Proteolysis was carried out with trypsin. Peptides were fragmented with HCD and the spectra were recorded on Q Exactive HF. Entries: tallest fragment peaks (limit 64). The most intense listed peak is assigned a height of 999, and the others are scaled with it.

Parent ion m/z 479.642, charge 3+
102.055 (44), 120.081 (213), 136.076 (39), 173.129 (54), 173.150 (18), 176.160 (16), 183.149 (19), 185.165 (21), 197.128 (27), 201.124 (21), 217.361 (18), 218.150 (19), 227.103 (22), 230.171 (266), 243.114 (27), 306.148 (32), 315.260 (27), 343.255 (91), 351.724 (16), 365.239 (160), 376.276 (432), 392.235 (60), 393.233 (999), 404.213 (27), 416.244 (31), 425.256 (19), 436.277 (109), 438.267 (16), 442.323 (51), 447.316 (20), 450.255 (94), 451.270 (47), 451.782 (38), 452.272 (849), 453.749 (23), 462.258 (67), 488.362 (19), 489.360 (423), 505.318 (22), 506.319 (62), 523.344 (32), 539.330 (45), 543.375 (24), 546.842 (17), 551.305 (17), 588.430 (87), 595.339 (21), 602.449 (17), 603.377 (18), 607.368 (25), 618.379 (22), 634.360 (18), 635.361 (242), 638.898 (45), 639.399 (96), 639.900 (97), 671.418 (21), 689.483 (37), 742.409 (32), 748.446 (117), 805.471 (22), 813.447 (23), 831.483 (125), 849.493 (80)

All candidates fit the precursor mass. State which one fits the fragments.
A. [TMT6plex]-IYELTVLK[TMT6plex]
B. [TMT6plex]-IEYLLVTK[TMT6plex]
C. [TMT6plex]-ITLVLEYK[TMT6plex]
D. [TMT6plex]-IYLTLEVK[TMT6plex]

The answer is A.

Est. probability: 99%
Explained peaks: [(102.055, "Imm-E"), (136.076, "Imm-Y"), (230.171, "intact tag"), (315.260, "a1+"), (343.255, "b1+"), (376.276, "y1+"), (489.360, "y2+"), (506.319, "b2+"), (588.430, "y3+"), (607.368, "a3+"), (635.361, "b3+"), (689.483, "y4+"), (748.446, "b4+"), (831.483, "b5-H2O+"), (849.493, "b5+")]